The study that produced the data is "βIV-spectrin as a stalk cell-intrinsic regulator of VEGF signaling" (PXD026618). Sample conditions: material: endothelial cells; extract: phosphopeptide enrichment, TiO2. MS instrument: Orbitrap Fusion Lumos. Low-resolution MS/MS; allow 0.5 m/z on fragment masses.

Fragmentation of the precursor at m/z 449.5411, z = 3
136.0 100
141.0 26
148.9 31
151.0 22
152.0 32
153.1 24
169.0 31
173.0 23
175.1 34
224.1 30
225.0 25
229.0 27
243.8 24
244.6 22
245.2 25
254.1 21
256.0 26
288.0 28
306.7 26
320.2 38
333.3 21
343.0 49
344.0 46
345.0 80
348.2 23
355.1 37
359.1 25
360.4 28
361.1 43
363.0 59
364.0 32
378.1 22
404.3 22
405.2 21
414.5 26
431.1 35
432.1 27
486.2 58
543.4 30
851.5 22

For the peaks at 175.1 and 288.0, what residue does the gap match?
The match is leucine or isoleucine (L/I): gap 112.9, residue mass 113.1.

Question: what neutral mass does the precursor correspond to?
Computed: 1345.601 Da. Method: (m/z − 1.00728) × 3.

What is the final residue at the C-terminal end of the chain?
R = arginine.

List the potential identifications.
GDQPAAS[+79.9663]PGPTLR 99%

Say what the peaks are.
486.2 → y4
355.1 → y7-98(2+)
431.1 → b9(2+)
175.1 → y1
543.4 → y5
288.0 → y2
243.8 → y4(2+)
173.0 → b2
404.3 → y7(2+)

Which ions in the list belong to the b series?
b2 and b9.

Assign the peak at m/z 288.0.
Assignment for m/z 288.0: y2, i.e. the last 2 residues (LR), charge 1+.